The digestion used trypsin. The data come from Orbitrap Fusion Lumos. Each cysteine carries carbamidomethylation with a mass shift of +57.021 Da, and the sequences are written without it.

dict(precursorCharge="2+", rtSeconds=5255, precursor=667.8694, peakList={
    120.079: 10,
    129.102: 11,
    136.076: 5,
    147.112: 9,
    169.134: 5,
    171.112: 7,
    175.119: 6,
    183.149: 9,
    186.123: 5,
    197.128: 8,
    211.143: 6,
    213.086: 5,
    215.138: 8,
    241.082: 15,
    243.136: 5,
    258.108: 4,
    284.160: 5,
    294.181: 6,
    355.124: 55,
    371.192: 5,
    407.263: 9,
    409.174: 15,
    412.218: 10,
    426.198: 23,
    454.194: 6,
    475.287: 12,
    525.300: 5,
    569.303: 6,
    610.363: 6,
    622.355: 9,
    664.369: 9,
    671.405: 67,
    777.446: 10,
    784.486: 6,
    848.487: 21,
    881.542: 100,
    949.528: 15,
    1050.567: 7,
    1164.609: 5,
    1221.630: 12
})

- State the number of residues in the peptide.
  A total of 13 residues.

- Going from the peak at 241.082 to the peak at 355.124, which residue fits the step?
  The peaks are 114.042 apart, matching asparagine (N) with residue mass 114.043.

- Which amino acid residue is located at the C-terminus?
  Lysine, symbol K.

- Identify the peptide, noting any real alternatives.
  (pyro)-QENVPLPVSGAIK (confident, 99%)

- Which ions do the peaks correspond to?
  y1-18 (129.102), y1 (147.112), int(VP-28) (169.134), int(PL-28) (183.149), int(VP) (197.128), int(PL) (211.143), a2 (213.086), b2 (241.082), int(PVS) (284.160), b3 (355.124), int(VPLP) (407.263), int(PVSGA) (412.218), a4 (426.198), b4 (454.194), y5 (475.287), int(PVSGAI) (525.300), y7 (671.405), y8 (784.486), y9 (881.542)

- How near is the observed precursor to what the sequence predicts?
  That is an error of +0.1 ppm, since the calculated m/z is 667.8694.